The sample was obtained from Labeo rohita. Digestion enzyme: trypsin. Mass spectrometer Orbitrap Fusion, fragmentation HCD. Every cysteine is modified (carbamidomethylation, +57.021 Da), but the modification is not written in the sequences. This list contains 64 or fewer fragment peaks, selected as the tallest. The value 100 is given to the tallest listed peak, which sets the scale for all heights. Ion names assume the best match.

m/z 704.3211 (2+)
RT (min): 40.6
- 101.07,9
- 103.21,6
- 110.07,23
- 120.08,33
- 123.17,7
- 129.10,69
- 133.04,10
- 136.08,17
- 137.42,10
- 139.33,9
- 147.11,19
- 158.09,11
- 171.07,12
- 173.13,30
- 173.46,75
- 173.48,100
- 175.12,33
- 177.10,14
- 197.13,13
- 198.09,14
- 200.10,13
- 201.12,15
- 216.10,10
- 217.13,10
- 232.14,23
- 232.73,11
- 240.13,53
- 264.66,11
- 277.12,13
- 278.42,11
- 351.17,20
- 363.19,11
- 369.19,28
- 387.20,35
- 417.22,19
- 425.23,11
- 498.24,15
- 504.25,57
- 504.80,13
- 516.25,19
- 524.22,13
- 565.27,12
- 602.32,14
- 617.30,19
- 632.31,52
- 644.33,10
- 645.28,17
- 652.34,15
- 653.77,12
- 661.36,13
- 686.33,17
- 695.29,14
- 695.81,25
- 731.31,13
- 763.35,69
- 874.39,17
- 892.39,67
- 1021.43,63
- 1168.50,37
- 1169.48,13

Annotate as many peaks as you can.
{"y1 +R": 175.12, "y2 +G": 232.14, "y4 +NA": 417.22, "y5 +S": 504.25, "y6 +Q": 632.31, "y7 +M": 763.35, "y8 +E": 892.39, "y9 +E": 1021.43, "y10 +F": 1168.50, "b2 +[-17.0265]-QK": 240.13, "b3 +F": 387.20, "b4 +E": 516.25, "b5 +E": 645.28, "y1-NH3": 158.09, "y8-H2O": 874.39, "b3-H2O": 369.19, "b4-H2O": 498.24, "precursor-NH3++": 695.81, "internal QS-H2O": 198.09, "internal QS": 216.10, "imm Q": 101.07, "imm F": 120.08}

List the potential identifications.
[-17.0265]-QKFEEMQSNAGR (prob. 0.99)

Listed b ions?
b2, b3, b4 and b5.

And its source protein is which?
Intermediate filament protein ON3 (H4Q32_015946, A0ABQ8LH71), residues 361 to 372; number of other genes with the same peptide: 1.

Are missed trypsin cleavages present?
Cleavage was missed after K2, for a total of 1.

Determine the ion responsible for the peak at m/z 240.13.
The signal at m/z 240.13 corresponds to b2, namely the first 2 residues (QK), charge 1+.